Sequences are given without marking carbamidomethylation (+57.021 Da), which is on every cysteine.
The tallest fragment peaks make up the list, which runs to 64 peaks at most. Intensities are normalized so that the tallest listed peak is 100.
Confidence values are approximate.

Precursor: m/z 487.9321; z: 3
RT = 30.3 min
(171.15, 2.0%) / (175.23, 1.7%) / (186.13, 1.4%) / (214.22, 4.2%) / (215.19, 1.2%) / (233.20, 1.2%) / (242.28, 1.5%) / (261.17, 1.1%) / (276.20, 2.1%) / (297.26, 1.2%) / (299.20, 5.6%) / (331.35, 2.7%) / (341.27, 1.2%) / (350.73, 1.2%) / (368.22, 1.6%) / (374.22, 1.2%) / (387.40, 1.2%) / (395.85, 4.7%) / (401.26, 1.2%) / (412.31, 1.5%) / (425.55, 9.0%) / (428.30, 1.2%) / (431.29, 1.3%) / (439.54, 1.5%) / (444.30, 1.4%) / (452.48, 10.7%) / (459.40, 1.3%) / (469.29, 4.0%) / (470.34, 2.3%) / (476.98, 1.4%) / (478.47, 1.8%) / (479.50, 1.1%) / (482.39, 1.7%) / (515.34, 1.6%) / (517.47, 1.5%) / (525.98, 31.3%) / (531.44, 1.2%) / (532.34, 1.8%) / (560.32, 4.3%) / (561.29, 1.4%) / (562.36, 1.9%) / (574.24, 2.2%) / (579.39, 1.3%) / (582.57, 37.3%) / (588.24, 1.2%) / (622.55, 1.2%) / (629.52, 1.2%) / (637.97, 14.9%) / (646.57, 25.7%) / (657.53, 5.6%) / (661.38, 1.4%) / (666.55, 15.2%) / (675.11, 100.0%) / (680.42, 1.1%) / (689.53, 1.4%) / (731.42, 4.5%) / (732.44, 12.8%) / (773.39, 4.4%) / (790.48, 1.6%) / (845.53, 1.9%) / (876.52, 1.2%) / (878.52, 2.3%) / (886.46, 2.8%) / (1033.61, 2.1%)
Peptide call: LGQLFIEESNRR
Est. probability: 99%
Chemical formula: C63H104N20O20 | Error: +0.6 ppm | Matched intensity: 63%
Peaks accounted for:
ion	m/z
b2	171.15
b3	299.20
y6^2+	395.85
y10-H2O^3+	425.55
y7^2+	452.48
y8^2+	525.98
y9^2+	582.57
y10^2+	646.57
y11^2+	675.11
y7-NH3	886.46
y8-NH3	1033.61

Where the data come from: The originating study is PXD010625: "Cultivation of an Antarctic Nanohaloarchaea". Experimental condition: run type: fraction series; organism: Candidatus Nanohaloarchaeum antarcticus with Halorubrum lacusprofundi (enrichment co-culture); material: cells (whole cell protein extract); extract: SDS-PAGE gel slice, in-gel trypsin digest; fraction: gel slice 52-95 kDa. Proteins were subjected to digestion with trypsin. Mass spectrometer used: Orbitrap Fusion Lumos. Fragment masses are of low resolution, good to about 0.5 m/z.